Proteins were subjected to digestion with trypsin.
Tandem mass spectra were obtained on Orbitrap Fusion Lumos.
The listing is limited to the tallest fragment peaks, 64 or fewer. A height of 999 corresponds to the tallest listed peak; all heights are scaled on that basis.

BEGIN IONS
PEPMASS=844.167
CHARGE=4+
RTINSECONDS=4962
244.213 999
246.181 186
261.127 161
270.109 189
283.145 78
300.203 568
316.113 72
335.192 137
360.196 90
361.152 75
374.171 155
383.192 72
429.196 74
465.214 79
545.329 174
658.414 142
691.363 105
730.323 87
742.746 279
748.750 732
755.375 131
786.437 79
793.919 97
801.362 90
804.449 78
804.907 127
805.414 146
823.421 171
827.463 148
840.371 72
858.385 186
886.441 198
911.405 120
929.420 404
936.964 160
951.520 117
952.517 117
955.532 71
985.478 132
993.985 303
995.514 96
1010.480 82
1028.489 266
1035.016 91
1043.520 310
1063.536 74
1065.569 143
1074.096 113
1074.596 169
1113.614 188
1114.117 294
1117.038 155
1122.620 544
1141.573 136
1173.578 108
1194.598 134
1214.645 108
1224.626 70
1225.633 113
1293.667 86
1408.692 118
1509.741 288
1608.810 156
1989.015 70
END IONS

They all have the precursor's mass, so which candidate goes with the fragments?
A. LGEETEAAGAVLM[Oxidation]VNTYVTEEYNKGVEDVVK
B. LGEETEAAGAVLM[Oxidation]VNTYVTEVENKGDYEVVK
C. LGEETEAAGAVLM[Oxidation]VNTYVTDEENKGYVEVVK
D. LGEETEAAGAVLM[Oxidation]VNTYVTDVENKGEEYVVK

Answer: D, LGEETEAAGAVLM[Oxidation]VNTYVTDVENKGEEYVVK.

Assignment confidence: 99%
Assignments: y2 (246.181); int LM[Oxidation] (261.127); int GEE (316.113); int VLM[Oxidation] (360.196); int M[Oxidation]VN (361.152); b4 (429.196); b7 (730.323); y13^2 (755.375); b8 (801.362); y14^2 (804.907); y7-18 (805.414); y7 (823.421); b9-18 (840.371); b9 (858.385); y15^2 (886.441); b10-18 (911.405); b10 (929.420); y16^2 (936.964); y8 (951.520); y8 isotope (952.517); y17-17^2 (985.478); y17^2 (993.985); b11-18 (1010.480); b11 (1028.489); y18^2 (1043.520); y19^2 (1117.038); b12 (1141.573); y20^2 (1173.578); y10 (1194.598); y11 (1293.667); y12 (1408.692); y13 (1509.741); y14 (1608.810)